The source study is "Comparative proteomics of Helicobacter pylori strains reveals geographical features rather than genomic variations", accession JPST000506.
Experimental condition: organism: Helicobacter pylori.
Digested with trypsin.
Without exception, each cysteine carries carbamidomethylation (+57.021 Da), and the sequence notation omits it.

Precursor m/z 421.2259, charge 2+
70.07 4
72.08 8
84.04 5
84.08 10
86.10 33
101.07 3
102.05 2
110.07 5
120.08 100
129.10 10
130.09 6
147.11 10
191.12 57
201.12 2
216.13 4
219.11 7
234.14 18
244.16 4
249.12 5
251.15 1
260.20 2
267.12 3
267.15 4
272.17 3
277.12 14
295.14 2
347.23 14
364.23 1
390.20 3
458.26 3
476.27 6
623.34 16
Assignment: AFFELSK (0.99)
Mods: none
Elemental formula: C41H60N8O11
Bond coverage: 5 of 6
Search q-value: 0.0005
Identified fragments:
mz,ion
84.04,immonium E-H2O
84.08,immonium K-NH3
86.10,immonium L/I
102.05,immonium E
120.08,immonium F
129.10,y(1)-H2O
130.09,y(1)-NH3
147.11,y(1)
191.12,a(2)
201.12,int. LS
216.13,y(2)-H2O
219.11,b(2)
234.14,y(2)
249.12,int. FE-CO
267.15,int. FF-CO
277.12,int. FE
295.14,int. FF
347.23,y(3)
390.20,int. FEL
458.26,y(4)-H2O
476.27,y(4)
623.34,y(5)